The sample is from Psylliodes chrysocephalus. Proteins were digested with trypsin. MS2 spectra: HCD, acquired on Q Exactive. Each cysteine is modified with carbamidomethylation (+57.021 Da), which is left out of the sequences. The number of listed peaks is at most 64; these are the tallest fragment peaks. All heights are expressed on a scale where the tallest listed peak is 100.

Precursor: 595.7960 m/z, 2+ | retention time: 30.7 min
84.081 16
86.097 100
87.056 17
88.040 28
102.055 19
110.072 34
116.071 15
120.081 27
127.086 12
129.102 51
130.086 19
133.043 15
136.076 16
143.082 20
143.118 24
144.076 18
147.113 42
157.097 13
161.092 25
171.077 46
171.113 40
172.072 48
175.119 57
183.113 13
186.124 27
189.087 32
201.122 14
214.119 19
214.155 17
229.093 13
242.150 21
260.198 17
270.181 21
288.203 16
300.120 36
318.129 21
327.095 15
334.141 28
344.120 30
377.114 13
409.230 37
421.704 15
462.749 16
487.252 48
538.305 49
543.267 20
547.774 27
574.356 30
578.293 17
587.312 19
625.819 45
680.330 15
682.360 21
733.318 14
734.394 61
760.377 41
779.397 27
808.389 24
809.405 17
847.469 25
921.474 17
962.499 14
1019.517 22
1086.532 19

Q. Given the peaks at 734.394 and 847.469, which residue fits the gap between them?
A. The step is 113.075; leucine or isoleucine (L/I) has residue mass 113.084 and matches it.

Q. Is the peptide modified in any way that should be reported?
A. Nope.

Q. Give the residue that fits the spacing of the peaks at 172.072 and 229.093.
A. The residue mass of glycine (G) is 57.021, which matches the gap of 57.021.

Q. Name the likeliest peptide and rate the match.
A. NGGDICSNLLK (99%)

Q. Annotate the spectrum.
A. y1 (147.113) | y2 (260.198) | y5 (574.356) | y6 (734.394) | y7 (847.469) | y8 (962.499) | y9 (1019.517) | b2 (172.072) | b3 (229.093) | b4 (344.120) | y1-H2O (129.102) | y1-NH3 (130.086) | b4-NH3 (327.095) | a1 (87.056) | a2 (144.076) | immonium K-NH3 (84.081) | immonium L/I (86.097) | immonium D (88.040) | immonium C(cam) (133.043)

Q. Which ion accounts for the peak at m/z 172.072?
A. Peak at m/z 172.072, assigned b2: the first 2 residues (NG), charge 1+.

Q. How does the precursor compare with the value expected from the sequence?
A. The calculated value is m/z 595.7953, and the resulting error is +1.1 ppm.

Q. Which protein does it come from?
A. AB hydrolase-1 domain-containing protein (PSYICH_LOCUS13468, A0A9P0D9W1), residues 211 to 221.

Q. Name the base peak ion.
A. m/z 86.097: immonium L/I, the immonium ion of leucine or isoleucine.